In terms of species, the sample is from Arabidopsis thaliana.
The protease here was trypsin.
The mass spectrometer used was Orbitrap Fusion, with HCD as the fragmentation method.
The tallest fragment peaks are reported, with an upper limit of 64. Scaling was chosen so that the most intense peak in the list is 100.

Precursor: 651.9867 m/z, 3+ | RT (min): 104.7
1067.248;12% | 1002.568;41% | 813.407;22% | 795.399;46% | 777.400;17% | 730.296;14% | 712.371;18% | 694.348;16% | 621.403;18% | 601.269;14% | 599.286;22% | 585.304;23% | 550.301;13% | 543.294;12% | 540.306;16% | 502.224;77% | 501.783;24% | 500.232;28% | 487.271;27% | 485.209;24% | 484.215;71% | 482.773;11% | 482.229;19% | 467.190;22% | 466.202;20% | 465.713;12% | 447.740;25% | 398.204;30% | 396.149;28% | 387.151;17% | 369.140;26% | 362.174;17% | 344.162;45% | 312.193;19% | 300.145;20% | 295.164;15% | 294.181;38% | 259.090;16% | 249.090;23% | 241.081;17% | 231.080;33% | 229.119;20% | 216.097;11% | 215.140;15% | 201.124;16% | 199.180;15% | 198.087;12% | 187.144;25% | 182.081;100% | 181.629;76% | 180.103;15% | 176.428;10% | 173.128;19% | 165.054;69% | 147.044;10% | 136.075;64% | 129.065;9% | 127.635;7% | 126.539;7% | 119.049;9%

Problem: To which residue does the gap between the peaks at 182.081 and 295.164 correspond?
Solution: A gap of 113.083 fits leucine or isoleucine (L/I), residue mass 113.084.

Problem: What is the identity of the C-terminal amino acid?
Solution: Y, tyrosine.

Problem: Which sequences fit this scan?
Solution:
1. QSQSAPLTVEEQIM[Oxidation]TIY	99%

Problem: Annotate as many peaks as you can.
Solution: [(136.075, "imm Y"), (182.081, "y(1)"), (198.087, "b(2)-H2O"), (216.097, "b(2)"), (294.181, "PLT-H2O internal"), (295.164, "y(2)"), (312.193, "PLT internal"), (344.162, "b(3)"), (362.174, "IM[Oxidation]T internal"), (369.140, "EEQ-H2O internal"), (387.151, "EEQ internal"), (484.215, "b(5)-H2O"), (500.232, "EEQI internal"), (502.224, "b(5)"), (540.306, "PLTVE internal"), (599.286, "b(6)"), (694.348, "b(7)-H2O"), (712.371, "b(7)"), (795.399, "b(8)-H2O"), (813.407, "b(8)")]

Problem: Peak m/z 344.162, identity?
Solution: m/z 344.162 = b(3); the first 3 residues (QSQ), charge 1+.

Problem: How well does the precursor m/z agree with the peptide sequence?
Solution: Calculation gives m/z 651.9873, hence an error of -0.9 ppm.

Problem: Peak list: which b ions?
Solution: b2, b3, b5, b6, b7 and b8.